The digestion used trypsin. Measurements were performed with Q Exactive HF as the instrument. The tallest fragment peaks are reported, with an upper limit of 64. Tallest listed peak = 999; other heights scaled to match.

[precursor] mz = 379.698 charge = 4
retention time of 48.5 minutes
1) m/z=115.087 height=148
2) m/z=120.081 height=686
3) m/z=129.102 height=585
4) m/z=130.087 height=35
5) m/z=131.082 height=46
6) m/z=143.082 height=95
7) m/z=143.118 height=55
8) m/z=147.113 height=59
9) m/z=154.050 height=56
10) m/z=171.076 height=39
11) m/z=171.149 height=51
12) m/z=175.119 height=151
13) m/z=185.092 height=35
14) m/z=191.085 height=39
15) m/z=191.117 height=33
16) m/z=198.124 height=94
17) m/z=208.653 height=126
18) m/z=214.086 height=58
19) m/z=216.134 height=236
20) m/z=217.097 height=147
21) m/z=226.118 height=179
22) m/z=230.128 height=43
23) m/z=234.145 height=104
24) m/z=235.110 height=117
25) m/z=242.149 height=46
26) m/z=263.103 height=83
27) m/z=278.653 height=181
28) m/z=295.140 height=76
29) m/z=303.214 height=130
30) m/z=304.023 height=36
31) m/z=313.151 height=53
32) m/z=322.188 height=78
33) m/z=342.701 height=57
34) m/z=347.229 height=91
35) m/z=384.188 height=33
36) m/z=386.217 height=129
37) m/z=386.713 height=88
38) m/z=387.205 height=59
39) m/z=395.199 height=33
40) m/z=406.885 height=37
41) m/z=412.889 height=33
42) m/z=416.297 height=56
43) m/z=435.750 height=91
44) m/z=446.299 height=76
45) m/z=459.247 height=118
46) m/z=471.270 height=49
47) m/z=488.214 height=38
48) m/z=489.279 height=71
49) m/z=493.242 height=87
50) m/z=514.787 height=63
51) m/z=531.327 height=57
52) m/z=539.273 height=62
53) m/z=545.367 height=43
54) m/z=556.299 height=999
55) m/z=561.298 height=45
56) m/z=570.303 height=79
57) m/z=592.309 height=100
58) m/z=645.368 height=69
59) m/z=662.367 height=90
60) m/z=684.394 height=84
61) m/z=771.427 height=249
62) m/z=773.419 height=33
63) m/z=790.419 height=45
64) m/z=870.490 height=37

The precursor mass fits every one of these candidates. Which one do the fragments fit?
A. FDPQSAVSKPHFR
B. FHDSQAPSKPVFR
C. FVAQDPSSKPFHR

Candidate A. b and y ions matched to peaks: 16 for A, 2 for B and 9 for C.

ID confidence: very strong
Explained peaks:
mz,ion
120.081,immonium F
175.119,y1
198.124,PQ-CO internal
216.134,SK internal
226.118,PQ internal
230.128,y3 2+
235.110,a2
263.103,b2
278.653,y4 2+
295.140,PQS-H2O internal
313.151,PQS internal
322.188,y2
342.701,y5 2+
384.188,PQSA internal
386.217,y6 2+
435.750,y7 2+
459.247,y3
471.270,y8 2+
488.214,b4
514.787,y9 2+
539.273,y4-NH3
556.299,y4
570.303,y10-NH3 2+
684.394,y5
771.427,y6
870.490,y7
Further peaks fit a co-eluting peptide: KGYSGVVVLSK (3+, m/z 379.56): y1 147.113, y2 234.145, y3 347.229, y4 446.299, b5 493.242, y5 545.367, b6 592.309